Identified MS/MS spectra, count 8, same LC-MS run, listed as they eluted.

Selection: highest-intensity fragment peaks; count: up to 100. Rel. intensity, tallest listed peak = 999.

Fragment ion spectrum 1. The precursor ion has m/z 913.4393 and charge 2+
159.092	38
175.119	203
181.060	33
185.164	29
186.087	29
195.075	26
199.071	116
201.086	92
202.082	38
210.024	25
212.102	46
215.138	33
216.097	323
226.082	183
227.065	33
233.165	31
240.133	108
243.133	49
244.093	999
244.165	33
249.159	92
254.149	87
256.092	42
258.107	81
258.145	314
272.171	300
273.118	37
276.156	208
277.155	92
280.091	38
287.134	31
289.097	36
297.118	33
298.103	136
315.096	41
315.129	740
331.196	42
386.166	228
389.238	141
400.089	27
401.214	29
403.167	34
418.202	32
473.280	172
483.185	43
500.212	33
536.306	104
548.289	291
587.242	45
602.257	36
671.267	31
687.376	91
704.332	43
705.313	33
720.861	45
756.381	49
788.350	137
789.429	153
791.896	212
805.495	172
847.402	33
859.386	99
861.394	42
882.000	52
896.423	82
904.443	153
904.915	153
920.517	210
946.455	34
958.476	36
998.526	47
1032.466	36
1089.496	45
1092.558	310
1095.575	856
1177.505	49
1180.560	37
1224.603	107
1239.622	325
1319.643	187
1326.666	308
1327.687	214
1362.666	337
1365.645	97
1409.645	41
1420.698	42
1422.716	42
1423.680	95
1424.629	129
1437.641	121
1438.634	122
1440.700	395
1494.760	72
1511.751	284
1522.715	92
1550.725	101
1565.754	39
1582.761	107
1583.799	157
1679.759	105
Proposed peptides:
  NEAANSFGDDRIFIEK | firm
PTMs: none; Error: -0.1 ppm; Backbone bonds with an ion: 12 of 15; Protein's organism: Ruegeria pomeroyi; Residues the ladder does not order: N1-E2, G8-D9, R11-I12
Identified fragments:
186.087 → int AN
201.086 → int EA
202.082 → int NS
215.138 → int IE-CO
216.097 → a2
226.082 → b2-H2O
227.065 → b2-NH3
243.133 → int IE
244.093 → b2
258.145 → y2-H2O
273.118 → int ANS
276.156 → y2
287.134 → a3
297.118 → b3-H2O
298.103 → b3-NH3
315.129 → b3
386.166 → b4
389.238 → y3
483.185 → b5-NH3
500.212 → b5
536.306 → y4
587.242 → b6
720.861 → y12++
756.381 → y13++
791.896 → y14++
805.495 → y6
847.402 → y15-H2O++
904.443 → parent-H2O++
904.915 → parent-NH3++
920.517 → y7
1092.558 → y9
1239.622 → y10
1326.666 → y11
1409.645 → a13
1422.716 → y12-H2O
1423.680 → y12-NH3
1437.641 → b13
1438.634 → b13 13C
1440.700 → y12
1511.751 → y13
1550.725 → b14
1565.754 → y14-NH3
1582.761 → y14
1679.759 → b15

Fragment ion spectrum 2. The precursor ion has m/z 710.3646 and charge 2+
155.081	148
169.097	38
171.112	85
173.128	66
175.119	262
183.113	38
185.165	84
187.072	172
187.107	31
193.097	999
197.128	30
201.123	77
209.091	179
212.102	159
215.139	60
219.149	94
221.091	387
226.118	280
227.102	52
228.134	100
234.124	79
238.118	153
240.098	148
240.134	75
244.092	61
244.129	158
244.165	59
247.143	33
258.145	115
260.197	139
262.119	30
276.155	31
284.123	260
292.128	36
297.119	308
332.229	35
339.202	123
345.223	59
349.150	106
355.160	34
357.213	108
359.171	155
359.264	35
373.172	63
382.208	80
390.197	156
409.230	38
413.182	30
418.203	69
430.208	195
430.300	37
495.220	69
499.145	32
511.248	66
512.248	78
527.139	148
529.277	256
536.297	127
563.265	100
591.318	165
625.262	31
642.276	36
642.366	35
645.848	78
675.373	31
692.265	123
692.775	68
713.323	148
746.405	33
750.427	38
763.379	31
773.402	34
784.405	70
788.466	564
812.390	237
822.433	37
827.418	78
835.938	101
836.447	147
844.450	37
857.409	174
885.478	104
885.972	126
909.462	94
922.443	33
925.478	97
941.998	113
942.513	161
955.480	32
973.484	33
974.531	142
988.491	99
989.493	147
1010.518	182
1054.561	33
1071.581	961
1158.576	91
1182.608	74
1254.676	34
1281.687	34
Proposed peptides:
  GYQPGEPNFAVIK | firm
PTMs: none; Error: -3.4 ppm; Backbone bonds with an ion: 7 of 12; Protein's organism: Ruegeria pomeroyi; Residues the ladder does not order: G1-Y2, G5-E6, P7-F9, I12-K13
Identified fragments:
193.097 → a2
221.091 → b2
260.197 → y2
284.123 → int PGE
349.150 → b3
359.171 → int PNF
359.264 → y3
430.208 → int PNFA
430.300 → y4
495.220 → int PGEPN
529.277 → int PNFAV
536.297 → y10++
591.318 → y11-H2O++
788.466 → y7
974.531 → y9
1054.561 → y10-NH3
1071.581 → y10
1182.608 → y11-NH3

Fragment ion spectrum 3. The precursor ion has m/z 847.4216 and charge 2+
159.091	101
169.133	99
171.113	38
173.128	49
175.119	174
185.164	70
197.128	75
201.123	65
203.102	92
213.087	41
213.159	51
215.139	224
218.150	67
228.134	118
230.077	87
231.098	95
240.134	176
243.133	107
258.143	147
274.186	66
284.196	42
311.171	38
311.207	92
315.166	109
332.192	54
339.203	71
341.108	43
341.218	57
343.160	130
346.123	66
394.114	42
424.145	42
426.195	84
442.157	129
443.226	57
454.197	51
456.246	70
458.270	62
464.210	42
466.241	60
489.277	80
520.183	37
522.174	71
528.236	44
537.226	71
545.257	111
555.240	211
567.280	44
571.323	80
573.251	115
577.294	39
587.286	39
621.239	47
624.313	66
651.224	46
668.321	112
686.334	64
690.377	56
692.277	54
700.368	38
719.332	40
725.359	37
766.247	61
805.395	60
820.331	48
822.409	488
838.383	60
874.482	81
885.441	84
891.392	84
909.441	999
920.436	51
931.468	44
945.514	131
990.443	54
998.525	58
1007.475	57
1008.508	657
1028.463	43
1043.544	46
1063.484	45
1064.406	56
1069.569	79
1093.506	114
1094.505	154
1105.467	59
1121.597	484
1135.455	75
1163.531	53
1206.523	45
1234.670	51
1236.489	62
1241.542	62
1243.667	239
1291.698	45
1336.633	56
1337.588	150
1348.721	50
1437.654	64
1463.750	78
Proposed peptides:
  TEDGGLLVSPTGTSFGR | firm
PTMs: none; Error: -1.9 ppm; Backbone bonds with an ion: 13 of 16; Protein's organism: Ruegeria pomeroyi; Residues the ladder does not order: T1-E2, S14-G16
Identified fragments:
171.113 → int GL
175.119 → y1
185.164 → int LV-CO
203.102 → a2
213.087 → b2-H2O
213.159 → int LV
228.134 → int GGL
230.077 → int DGG
231.098 → b2
284.196 → int GLL
341.218 → int GGLL
343.160 → int DGGL
346.123 → b3
442.157 → b5-H2O
466.241 → y4
545.257 → a6
555.240 → b6-H2O
567.280 → y5
573.251 → b6
624.313 → y6
668.321 → b7-H2O
686.334 → b7
725.359 → y7
822.409 → y8
909.441 → y9
1008.508 → y10
1121.597 → y11
1234.670 → y12
1291.698 → y13
1348.721 → y14
1463.750 → y15
Apparently also in the isolation window: EILGSVSSNDILSSDR, 2+, precursor 846.42. Ions: b2 243.133, y4 464.210, y5 577.294, y6 690.377, y10 1093.506, y13 1336.633

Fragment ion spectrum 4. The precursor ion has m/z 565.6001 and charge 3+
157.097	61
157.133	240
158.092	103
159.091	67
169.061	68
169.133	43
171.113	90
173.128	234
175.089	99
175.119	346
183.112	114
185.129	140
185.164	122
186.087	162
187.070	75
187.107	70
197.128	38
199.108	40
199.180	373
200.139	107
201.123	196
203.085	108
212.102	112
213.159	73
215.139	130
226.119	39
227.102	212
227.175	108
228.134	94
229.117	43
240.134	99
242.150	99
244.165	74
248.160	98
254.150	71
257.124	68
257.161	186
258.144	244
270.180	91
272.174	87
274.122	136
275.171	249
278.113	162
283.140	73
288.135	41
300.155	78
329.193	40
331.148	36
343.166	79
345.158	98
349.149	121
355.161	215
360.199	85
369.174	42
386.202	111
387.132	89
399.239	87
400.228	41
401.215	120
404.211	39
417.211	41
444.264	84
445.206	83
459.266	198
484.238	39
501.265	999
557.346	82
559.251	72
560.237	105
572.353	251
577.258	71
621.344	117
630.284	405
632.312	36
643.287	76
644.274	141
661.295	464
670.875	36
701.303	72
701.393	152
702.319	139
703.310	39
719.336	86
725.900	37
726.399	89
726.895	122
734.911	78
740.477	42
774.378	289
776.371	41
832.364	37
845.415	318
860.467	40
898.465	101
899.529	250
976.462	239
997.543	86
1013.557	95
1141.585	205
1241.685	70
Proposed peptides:
  EGLYNAAMALC[+57.0215]PEQK | firm
PTMs: carbamidomethylation on C11; Error: -1.1 ppm; Backbone bonds with an ion: 10 of 14; Protein's organism: Ruegeria pomeroyi; Residues the ladder does not order: E1-G2, Y4-N5, Q14-K15
Identified fragments:
169.061 → b2-H2O
187.070 → b2
257.124 → int NAA
257.161 → y2-H2O
258.144 → y2-NH3
274.122 → int AAM
275.171 → y2
300.155 → b3
331.148 → y5++
345.158 → int ALC[+57.0215]
349.149 → int YNA
355.161 → int PEQ
386.202 → y3-H2O
387.132 → int C[+57.0215]PE
404.211 → y3
445.206 → b4-H2O
484.238 → y4-NH3
501.265 → y4
559.251 → b5-H2O
560.237 → b5-NH3
577.258 → b5
630.284 → b6-H2O
643.287 → y5-H2O
644.274 → y5-NH3
661.295 → y5
719.336 → b7
774.378 → y6
832.364 → b8-H2O
845.415 → y7
976.462 → y8

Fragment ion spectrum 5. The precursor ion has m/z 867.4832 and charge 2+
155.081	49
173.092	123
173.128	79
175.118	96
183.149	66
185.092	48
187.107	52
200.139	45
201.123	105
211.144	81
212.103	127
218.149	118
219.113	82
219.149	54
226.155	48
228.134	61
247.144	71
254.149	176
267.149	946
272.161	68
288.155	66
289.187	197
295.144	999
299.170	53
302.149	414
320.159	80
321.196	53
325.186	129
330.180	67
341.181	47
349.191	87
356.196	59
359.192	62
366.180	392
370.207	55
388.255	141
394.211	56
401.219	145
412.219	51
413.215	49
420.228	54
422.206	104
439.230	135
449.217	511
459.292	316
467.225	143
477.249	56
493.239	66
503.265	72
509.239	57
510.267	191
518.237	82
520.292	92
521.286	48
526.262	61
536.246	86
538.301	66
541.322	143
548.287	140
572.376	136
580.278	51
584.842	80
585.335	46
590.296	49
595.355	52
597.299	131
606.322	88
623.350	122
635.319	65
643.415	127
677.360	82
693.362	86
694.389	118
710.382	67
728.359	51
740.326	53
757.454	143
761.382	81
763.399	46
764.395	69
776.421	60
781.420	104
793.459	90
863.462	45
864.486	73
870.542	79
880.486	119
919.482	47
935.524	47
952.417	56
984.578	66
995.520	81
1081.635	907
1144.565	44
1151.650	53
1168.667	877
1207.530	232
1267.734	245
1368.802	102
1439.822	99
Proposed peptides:
  FFATVSPNLNAIAVAAK | firm
PTMs: none; Error: +0.4 ppm; Backbone bonds with an ion: 14 of 16; Protein's organism: Ruegeria pomeroyi; Residues the ladder does not order: A16-K17
Identified fragments:
155.081 → int AT-H2O
173.092 → int AT
185.092 → int SP
187.107 → int VS
200.139 → y2-H2O
201.123 → y2-NH3
212.103 → int PN
218.149 → y2
219.113 → int FA
228.134 → int NL
267.149 → a2
272.161 → y3-NH3
288.155 → int TVS
289.187 → y3
295.144 → b2
302.149 → int FAT-H2O
320.159 → int FAT
325.186 → int PNL
359.192 → int ATVS
366.180 → b3
370.207 → int NAIA
388.255 → y4
412.219 → int SPNL
413.215 → int NLNA
439.230 → int PNLN
449.217 → b4-H2O
459.292 → y5
467.225 → b4
510.267 → int PNLNA
541.322 → y11++
548.287 → b5-H2O
572.376 → y6
584.842 → y12++
623.350 → int PNLNAI
635.319 → b6-H2O
643.415 → y7
757.454 → y8
870.542 → y9
984.578 → y10
1081.635 → y11
1144.565 → b11-H2O
1151.650 → y12-NH3
1168.667 → y12
1267.734 → y13
1439.822 → y15
Apparently also in the isolation window: GAGLDKGEPVALPLVQSSMYHLPGTPDGSNSYGR, 4+, precursor 868.43. Ions: y1 175.118, b4 299.170, b8 728.359, y7 740.326, y9 952.417, b11 995.520, y12 1207.530

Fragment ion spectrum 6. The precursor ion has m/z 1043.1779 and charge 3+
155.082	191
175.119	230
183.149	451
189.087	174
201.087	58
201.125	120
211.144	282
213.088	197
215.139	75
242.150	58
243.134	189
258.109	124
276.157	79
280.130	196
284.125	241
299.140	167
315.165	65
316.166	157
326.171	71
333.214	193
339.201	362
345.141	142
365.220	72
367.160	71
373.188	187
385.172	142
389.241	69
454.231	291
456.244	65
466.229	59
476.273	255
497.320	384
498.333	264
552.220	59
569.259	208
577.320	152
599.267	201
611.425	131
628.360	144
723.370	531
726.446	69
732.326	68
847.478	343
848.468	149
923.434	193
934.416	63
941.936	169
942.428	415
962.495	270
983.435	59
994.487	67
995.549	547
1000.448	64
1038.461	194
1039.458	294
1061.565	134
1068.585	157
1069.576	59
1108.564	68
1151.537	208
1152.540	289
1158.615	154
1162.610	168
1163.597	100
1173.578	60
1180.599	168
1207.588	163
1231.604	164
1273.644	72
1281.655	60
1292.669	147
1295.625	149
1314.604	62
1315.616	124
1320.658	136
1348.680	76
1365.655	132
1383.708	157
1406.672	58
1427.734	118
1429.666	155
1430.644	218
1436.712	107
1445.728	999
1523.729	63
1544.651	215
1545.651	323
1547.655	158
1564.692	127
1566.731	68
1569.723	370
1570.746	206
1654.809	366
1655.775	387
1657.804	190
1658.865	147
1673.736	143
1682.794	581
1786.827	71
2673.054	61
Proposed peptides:
  STSSPDIYTRGEAFGIPGETVDGMNVLSVK | good
PTMs: none; Error: -1.9 ppm; Backbone bonds with an ion: 10 of 29; Protein's organism: Ruegeria pomeroyi; Residues the ladder does not order: S1-T2, S3-A13, F14-G15, G18-E19, G23-L27, S28-K30
Identified fragments:
189.087 → b2
215.139 → y4-NH3++
258.109 → b3-H2O
284.125 → int PGE
326.171 → int PDI
333.214 → y3
345.141 → b4-H2O
385.172 → int PGET
599.267 → int PGETVD
723.370 → y14++
847.478 → y8
934.416 → b9-H2O
962.495 → y9
1061.565 → y10
1162.610 → y11
1273.644 → y12-H2O
1348.680 → y13
1365.655 → b13
1427.734 → y14-H2O
1445.728 → y14
1569.723 → b15
1654.809 → a16
1682.794 → b16
Apparently also in the isolation window: EAPLQDDYIDC[+57.0215]WTSLEK, 2+, precursor 1041.97. Ions: b2 201.087, y2 276.157, y3 389.241, y4 476.273, y5 577.320, y7 923.434, y8 1038.461, y9 1151.537, y10 1314.604, y12 1544.651

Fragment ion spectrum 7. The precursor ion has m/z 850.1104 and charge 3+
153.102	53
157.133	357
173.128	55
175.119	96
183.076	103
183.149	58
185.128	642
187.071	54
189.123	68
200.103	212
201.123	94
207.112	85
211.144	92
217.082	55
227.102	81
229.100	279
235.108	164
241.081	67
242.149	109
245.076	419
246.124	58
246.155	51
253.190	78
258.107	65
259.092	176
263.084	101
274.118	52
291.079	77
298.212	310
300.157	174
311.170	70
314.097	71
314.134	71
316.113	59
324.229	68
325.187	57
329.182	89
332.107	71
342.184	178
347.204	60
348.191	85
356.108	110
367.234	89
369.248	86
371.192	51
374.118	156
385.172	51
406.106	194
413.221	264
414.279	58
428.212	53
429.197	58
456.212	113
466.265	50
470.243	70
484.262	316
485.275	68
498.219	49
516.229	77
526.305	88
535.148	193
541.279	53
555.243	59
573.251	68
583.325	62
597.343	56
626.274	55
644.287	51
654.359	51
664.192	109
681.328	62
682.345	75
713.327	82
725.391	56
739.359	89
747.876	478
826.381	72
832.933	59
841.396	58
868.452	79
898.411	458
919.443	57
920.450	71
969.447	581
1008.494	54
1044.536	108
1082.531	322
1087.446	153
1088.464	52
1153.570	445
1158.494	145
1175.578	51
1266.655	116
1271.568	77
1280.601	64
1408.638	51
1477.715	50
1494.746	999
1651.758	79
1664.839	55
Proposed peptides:
  ALLADESLAGIPMIAIAGQNDHTAR | firm
PTMs: none; Error: -0.8 ppm; Backbone bonds with an ion: 17 of 24; Protein's organism: Ruegeria pomeroyi; Residues the ladder does not order: A1-L2, D5-L8, G10-I11, P12-M13, N20-D21
Identified fragments:
157.133 → a2
173.128 → int SL-CO
175.119 → y1
183.149 → int IP-CO
185.128 → b2
187.071 → int AD
201.123 → int SL
211.144 → int IP
217.082 → int ES
229.100 → int PM
242.149 → int LAG
245.076 → int DE
246.155 → y2
298.212 → b3
300.157 → int LAD
314.097 → int DES-H2O
316.113 → int ADE
329.182 → int SLAG
332.107 → int DES
342.184 → int IPM
347.204 → y3
369.248 → b4
413.221 → int PMIA
429.197 → int LADE
466.265 → b5-H2O
484.262 → y4
526.305 → int PMIAI
597.343 → int PMIAIA
682.345 → b7-H2O
713.327 → y6
739.359 → y14-NH3++
747.876 → y14++
832.933 → y16++
841.396 → y7
868.452 → y17++
898.411 → y8
969.447 → y9
1082.531 → y10
1153.570 → y11
1266.655 → y12
1477.715 → y14-NH3
1494.746 → y14
1664.839 → y16

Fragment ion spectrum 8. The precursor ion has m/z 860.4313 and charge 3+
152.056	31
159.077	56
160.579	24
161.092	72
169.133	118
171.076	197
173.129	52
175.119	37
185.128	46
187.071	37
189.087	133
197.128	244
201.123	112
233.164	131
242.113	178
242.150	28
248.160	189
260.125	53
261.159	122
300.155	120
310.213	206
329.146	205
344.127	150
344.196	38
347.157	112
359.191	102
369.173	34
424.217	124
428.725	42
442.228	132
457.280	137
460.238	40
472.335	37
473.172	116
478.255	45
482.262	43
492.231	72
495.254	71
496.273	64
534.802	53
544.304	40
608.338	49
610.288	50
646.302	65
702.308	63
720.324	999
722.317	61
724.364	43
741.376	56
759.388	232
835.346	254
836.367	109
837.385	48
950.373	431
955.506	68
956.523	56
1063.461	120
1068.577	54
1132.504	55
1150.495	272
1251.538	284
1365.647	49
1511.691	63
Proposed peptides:
  STASLADIPVIFLTSLDDPMDETK | firm
PTMs: none; Error: -0.1 ppm; Backbone bonds with an ion: 16 of 23; Protein's organism: Ruegeria pomeroyi; Residues the ladder does not order: S1-T2, A6-D7, P9-V10, F12-L13, P19-M20, D21-E22, T23-K24
Identified fragments:
159.077 → int AS
161.092 → a2
169.133 → int PV-CO
171.076 → b2-H2O
173.129 → int SL-CO
185.128 → int LA
187.071 → int AD
189.087 → b2
197.128 → int PV
201.123 → int SL
233.164 → int IF-CO
242.113 → b3-H2O
248.160 → y2
260.125 → b3
261.159 → int IF
300.155 → int LAD
310.213 → int IPV
329.146 → b4-H2O
344.127 → int DPM
347.157 → b4
359.191 → y3-H2O
442.228 → b5-H2O
457.280 → int PVIF
460.238 → b5
473.172 → int PMDE
492.231 → y4
646.302 → b7
702.308 → y6-H2O
720.324 → y6
741.376 → b8-H2O
759.388 → b8
835.346 → y7
950.373 → y8
955.506 → b10
1063.461 → y9
1068.577 → b11
1150.495 → y10
1251.538 → y11
1511.691 → y13

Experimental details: Species in the dataset: Alteromonas macleodii and Ruegeria pomeroyi DSS-3. Protein cleavage by trypsin. MS instrument: Orbitrap Fusion.